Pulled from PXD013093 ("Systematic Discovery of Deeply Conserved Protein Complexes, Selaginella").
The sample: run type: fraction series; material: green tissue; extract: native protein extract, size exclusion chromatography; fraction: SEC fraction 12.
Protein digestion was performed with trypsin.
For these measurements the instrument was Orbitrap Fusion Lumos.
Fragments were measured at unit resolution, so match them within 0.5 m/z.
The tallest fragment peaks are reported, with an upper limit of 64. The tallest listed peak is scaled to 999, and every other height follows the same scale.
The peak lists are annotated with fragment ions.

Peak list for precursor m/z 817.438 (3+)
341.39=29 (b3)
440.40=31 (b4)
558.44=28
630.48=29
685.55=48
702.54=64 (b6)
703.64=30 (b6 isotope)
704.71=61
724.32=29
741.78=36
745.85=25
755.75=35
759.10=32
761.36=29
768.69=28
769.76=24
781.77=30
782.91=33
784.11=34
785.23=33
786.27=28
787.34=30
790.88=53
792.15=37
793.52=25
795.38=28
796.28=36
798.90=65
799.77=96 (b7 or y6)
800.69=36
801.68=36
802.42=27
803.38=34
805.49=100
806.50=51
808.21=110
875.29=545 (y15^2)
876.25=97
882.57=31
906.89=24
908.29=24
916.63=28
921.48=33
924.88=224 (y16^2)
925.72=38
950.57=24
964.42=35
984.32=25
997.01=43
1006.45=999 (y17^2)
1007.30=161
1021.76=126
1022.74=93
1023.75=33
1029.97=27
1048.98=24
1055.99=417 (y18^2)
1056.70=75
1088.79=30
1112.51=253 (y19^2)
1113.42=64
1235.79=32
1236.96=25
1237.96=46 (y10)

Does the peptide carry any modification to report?
No.

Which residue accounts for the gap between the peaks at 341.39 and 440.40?
Gap: 99.01 | Match: valine (V) | Residue mass: 99.07

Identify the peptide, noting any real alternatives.
LNLVYVPDNGKPVELEVYNFK
Assignment confidence: 99%
Could also be: none